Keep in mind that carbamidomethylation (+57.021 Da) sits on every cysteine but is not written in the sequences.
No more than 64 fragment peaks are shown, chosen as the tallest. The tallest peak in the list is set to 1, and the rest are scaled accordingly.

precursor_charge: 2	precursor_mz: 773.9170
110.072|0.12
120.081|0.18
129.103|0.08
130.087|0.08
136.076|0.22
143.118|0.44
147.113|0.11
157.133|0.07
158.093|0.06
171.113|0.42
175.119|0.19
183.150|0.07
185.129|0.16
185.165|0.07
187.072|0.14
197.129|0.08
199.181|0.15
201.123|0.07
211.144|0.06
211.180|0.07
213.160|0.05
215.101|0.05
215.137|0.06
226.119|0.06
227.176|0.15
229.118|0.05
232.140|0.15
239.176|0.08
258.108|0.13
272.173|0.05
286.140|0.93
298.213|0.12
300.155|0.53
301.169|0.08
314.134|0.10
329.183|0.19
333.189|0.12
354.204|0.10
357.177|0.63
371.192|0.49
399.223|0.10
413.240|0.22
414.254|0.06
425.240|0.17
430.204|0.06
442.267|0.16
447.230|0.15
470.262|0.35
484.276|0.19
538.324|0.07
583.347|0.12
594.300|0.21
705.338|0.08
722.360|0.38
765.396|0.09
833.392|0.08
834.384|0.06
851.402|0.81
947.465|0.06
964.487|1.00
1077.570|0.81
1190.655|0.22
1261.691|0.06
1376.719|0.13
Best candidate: AVDALLIEQFNTGR
Conf.: 0.99
Modified residues: none; Cleavages seen: 12 of 13; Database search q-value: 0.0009; Protein match: Small ribosomal subunit protein eS8 (rps-8, P48156); Species: Caenorhabditis elegans
Assignments:
110.072|0.12 "?"
120.081|0.18 "imm(F)"
129.103|0.08 "?"
130.087|0.08 "?"
136.076|0.22 "?"
143.118|0.44 "a2"
147.113|0.11 "?"
157.133|0.07 "internal AL-CO"
158.093|0.06 "y1-NH3"
171.113|0.42 "b2"
175.119|0.19 "y1"
183.150|0.07 "?"
185.129|0.16 "internal AL"
185.165|0.07 "?"
187.072|0.14 "internal DA"
197.129|0.08 "?"
199.181|0.15 "internal LL-CO"
201.123|0.07 "?"
211.144|0.06 "?"
211.180|0.07 "?"
213.160|0.05 "?"
215.101|0.05 "?"
215.137|0.06 "?"
226.119|0.06 "?"
227.176|0.15 "internal LL"
229.118|0.05 "?"
232.140|0.15 "y2"
239.176|0.08 "?"
258.108|0.13 "internal EQ"
272.173|0.05 "?"
286.140|0.93 "b3"
298.213|0.12 "internal ALL"
300.155|0.53 "internal DAL"
301.169|0.08 "?"
314.134|0.10 "?"
329.183|0.19 "a4"
333.189|0.12 "y3"
354.204|0.10 "?"
357.177|0.63 "b4"
371.192|0.49 "internal IEQ"
399.223|0.10 "internal VDAL"
413.240|0.22 "internal DALL"
414.254|0.06 "?"
425.240|0.17 "?"
430.204|0.06 "y4-NH3"
442.267|0.16 "a5"
447.230|0.15 "y4"
470.262|0.35 "b5"
484.276|0.19 "internal LIEQ"
538.324|0.07 "?"
583.347|0.12 "b6"
594.300|0.21 "y5"
705.338|0.08 "y6-NH3"
722.360|0.38 "y6"
765.396|0.09 "prec-NH3²⁺"
833.392|0.08 "y7-H2O"
834.384|0.06 "?"
851.402|0.81 "y7"
947.465|0.06 "y8-NH3"
964.487|1.00 "y8"
1077.570|0.81 "y9"
1190.655|0.22 "y10"
1261.691|0.06 "y11"
1376.719|0.13 "y12"

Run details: The study covers Caenorhabditis elegans and Homo sapiens. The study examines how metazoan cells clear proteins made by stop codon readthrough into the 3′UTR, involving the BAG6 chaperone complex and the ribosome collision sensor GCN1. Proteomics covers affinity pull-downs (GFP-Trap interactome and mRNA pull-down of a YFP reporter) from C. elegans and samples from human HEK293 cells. Protease for the digest: trypsin. Instrument: Q Exactive HF, HCD.